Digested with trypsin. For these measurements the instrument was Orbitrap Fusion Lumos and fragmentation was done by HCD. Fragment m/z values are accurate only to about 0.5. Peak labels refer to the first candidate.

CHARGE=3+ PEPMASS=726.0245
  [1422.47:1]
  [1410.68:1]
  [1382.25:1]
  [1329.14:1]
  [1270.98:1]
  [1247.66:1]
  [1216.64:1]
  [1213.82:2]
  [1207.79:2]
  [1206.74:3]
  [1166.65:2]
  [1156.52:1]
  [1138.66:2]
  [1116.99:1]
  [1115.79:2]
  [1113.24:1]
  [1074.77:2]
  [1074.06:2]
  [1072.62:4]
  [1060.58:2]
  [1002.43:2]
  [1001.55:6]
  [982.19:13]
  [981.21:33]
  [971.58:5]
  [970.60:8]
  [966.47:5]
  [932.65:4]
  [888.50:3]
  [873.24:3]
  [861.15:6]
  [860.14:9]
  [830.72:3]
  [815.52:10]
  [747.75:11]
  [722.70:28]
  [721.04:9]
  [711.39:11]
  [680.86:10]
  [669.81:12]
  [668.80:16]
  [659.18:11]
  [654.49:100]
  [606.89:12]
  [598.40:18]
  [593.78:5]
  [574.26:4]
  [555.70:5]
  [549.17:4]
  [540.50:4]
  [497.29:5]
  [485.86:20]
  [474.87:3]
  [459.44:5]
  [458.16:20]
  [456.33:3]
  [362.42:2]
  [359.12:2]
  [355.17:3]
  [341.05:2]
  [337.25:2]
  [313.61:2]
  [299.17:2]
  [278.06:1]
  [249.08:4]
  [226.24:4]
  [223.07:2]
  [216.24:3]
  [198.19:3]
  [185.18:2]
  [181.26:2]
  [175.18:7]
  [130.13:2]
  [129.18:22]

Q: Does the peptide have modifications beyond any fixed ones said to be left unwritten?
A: No, none.

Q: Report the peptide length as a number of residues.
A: The peptide is 19 residues long.

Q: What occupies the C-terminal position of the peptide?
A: It is arginine (R).

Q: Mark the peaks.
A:
y1 175.18
y3^2 181.26
y4 458.16
y7 873.24
y8 970.60
y8^2 485.86
y10^2 598.40
y12^2 711.39
y14^2 815.52
y16^2 932.65
y17^2 981.21
y17^3 654.49
b2 216.24
b11 1206.74
b13^2 721.04
b15^2 860.14
b18^2 1001.55
b2-H2O 198.19
y8 iso1 971.58
b11 iso1 1207.79

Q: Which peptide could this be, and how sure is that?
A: SKPSFHAPEPKPHYDPADR, probability 0.99

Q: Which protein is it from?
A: Mitogen-activated protein kinase kinase kinase kinase 4 (Map4k4, P97820), residues 514 to 532; number of other genes with the same peptide: 1.

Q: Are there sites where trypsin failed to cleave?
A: Missed sites: 0.